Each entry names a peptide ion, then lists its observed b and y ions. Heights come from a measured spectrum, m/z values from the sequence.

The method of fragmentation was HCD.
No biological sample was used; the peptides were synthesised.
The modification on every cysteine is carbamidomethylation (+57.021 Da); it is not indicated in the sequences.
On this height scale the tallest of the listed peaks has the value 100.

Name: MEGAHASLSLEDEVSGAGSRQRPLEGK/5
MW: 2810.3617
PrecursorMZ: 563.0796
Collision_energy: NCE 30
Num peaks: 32
147.11 3 y1
204.13 7 y2
261.09 6 b2
263.61 1 b5++
342.64 2 b7++
419.23 1 y12+++
442.70 3 b9++
448.24 16 y13+++
481.27 10 y14+++
524.28 3 y15+++
526.21 1 b5
543.31 3 y5
562.62 12 y16+++
564.32 4 y10++
597.24 3 b6
599.84 3 y11++
605.64 5 y17+++
621.28 3 b12++
628.35 23 y12++
643.33 3 y18+++
671.86 100 y13++
684.28 3 b7
721.40 40 y14++
735.33 5 b14++
785.92 14 y15++
797.36 7 b8
843.43 28 y16++
884.39 13 b9
907.95 16 y17++
964.50 1 y18++
997.48 4 b10
1008.01 4 y19++

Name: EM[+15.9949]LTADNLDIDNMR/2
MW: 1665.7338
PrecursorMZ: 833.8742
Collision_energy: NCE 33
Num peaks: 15
175.12 31 y1
277.09 100 b2
306.16 16 y2
390.17 22 b3
420.20 84 y3
491.22 6 b4
535.23 48 y4
648.31 86 y5
763.34 74 y6
876.42 38 y7
990.47 65 y8
1105.49 79 y9
1176.53 86 y10
1277.58 71 y11
1390.66 43 y12

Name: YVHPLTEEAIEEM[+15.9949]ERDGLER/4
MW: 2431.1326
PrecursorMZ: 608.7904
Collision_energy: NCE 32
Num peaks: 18
175.12 17 y1
373.20 3 y6++
400.20 33 b3
474.27 15 y4
485.24 7 b8++
511.24 4 y8++
575.76 35 y9++
608.28 53 y15+++
610.33 9 b5
640.28 100 y10++
696.82 60 y11++
711.38 9 b6
732.34 38 y12++
796.86 16 y13++
840.43 23 b7
861.39 3 y14++
969.47 27 b8
1040.50 26 b9

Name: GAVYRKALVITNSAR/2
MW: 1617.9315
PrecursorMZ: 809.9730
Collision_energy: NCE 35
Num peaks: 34
129.07 5 b2
175.12 100 y1
228.13 53 b3
246.16 14 y2
333.19 12 y3
391.20 9 b4
430.26 3 b8++
447.23 10 y4
479.80 6 b9++
536.34 2 b10++
536.83 11 y10++
547.30 38 b5
548.28 22 y5
614.88 11 y11++
643.88 5 b12++
661.36 33 y6
675.39 16 b6
687.40 5 b13++
696.41 14 y12++
722.92 4 b14++
745.94 4 y13++
746.43 10 b7
760.43 47 y7
781.46 3 y14++
859.51 20 b8
873.52 51 y8
944.55 90 y9
958.58 29 b9
1071.67 22 b10
1072.65 92 y10
1172.71 6 b11
1286.76 9 b12
1373.79 5 b13
1444.83 11 b14

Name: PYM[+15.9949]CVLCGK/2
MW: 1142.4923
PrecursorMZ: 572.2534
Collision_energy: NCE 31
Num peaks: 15
147.11 20 y1
204.13 48 y2
261.12 68 b2
364.16 95 y3
408.16 40 b3
442.20 16 y7++
477.25 62 y4
523.73 33 y8++
568.19 17 b4
667.26 23 b5
736.35 94 y6
780.34 16 b6
883.38 100 y7
940.37 6 b7
1046.45 70 y8

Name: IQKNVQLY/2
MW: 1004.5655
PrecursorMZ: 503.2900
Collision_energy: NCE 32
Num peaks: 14
182.08 100 y1
242.15 46 b2
292.18 4 b5++
295.17 59 y2
356.21 20 b6++
370.24 4 b3
412.75 7 b7++
423.22 4 y3
484.29 20 b4
583.36 54 b5
711.41 56 b6
764.43 72 y6
824.50 9 b7
892.49 26 y7

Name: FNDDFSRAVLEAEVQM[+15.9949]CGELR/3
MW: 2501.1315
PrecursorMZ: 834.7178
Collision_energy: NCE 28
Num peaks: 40
175.12 27 y1
262.12 25 b2
288.20 39 y2
377.15 8 b3
391.17 7 y6++
417.25 8 y3
455.20 20 y7++
474.27 26 y4
477.21 15 b8++
492.17 7 b4
504.73 13 y8++
526.74 11 b9++
583.29 9 b10++
634.30 59 y5
647.81 27 b11++
683.33 23 b12++
725.84 4 y12++
747.85 8 b13++
781.33 71 y6
797.38 5 b14++
882.37 8 b7
909.39 100 y7
932.46 5 y16++
953.41 21 b8
1005.99 8 y17++
1008.46 47 y8
1052.48 55 b9
1063.50 12 y18++
1121.02 38 y19++
1137.50 29 y9
1165.56 35 b10
1178.04 6 y20++
1208.54 22 y10
1294.61 34 b11
1337.58 13 y11
1365.64 20 b12
1450.67 6 y12
1494.69 38 b13
1593.75 14 b14
1721.81 4 b15

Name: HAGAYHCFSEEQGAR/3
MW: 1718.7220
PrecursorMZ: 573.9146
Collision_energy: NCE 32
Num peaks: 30
175.12 17 y1
209.10 63 b2
246.16 2 y2
266.12 4 b3
303.18 13 y3
319.15 42 b6++
337.16 13 b4
399.16 61 b7++
431.24 23 y4
472.70 16 b8++
500.23 77 b5
516.21 10 b9++
542.23 5 y9++
560.28 29 y5
580.73 7 b10++
610.76 35 y10++
637.28 37 b6
645.25 6 b11++
689.32 27 y6
692.29 7 y11++
709.28 3 b12++
727.81 3 y12++
737.79 4 b13++
756.32 46 y13++
776.35 100 y7
791.84 65 y14++
797.31 4 b7
923.42 85 y8
1083.45 69 y9
1220.51 8 y10

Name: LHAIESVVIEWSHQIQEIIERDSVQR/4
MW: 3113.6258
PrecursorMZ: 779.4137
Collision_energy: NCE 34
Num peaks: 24
175.12 83 y1
251.15 100 b2
322.19 65 b3
326.18 20 b6++
489.28 21 y4
558.31 10 y9++
564.31 9 b5
584.31 14 y14+++
613.32 11 y15+++
675.35 14 y16+++
743.40 36 y12++
750.41 16 b7
751.39 23 b13++
756.06 13 y18+++
807.43 32 y13++
849.48 18 b8
875.96 30 y14++
919.48 54 y15++
955.50 25 y24+++
1012.52 51 y16++
1077.04 45 y17++
1133.58 37 y18++
1183.12 22 y19++
1232.65 17 y20++

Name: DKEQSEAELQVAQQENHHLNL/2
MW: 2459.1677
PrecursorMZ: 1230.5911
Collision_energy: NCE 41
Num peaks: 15
244.13 75 b2
373.17 100 b3
496.29 93 y4
501.23 30 b4
588.26 10 b5
633.35 39 y5
717.30 14 b6
747.39 14 y6
788.34 17 b7
876.43 11 y7
917.38 25 b8
1004.49 11 y8
1030.47 14 b9
1044.51 11 y18++
1203.59 21 y10

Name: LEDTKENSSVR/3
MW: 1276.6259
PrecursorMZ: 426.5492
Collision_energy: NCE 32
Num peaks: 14
175.12 43 y1
243.13 15 b2
274.19 4 y2
361.22 8 y3
410.22 35 y7++
448.25 23 y4
460.74 46 y8++
518.26 32 y9++
562.29 56 y5
582.78 21 y10++
691.34 100 y6
819.43 20 y7
830.39 2 b7
920.48 6 y8

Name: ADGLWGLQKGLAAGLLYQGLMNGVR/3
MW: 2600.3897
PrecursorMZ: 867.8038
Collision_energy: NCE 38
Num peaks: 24
175.12 88 y1
187.07 19 b2
244.09 36 b3
274.19 7 y2
331.21 19 y3
357.18 16 b4
445.25 20 y4
485.26 11 b9++
543.26 15 b5
576.29 26 y5
669.86 6 b14++
689.38 16 y6
713.36 12 b7
746.40 100 y7
874.46 68 y8
1013.56 16 b20++
1037.52 78 y9
1139.62 8 b11
1150.60 29 y10
1210.66 6 b12
1320.71 15 y12
1338.72 7 b14
1391.75 8 y13
1462.78 7 y14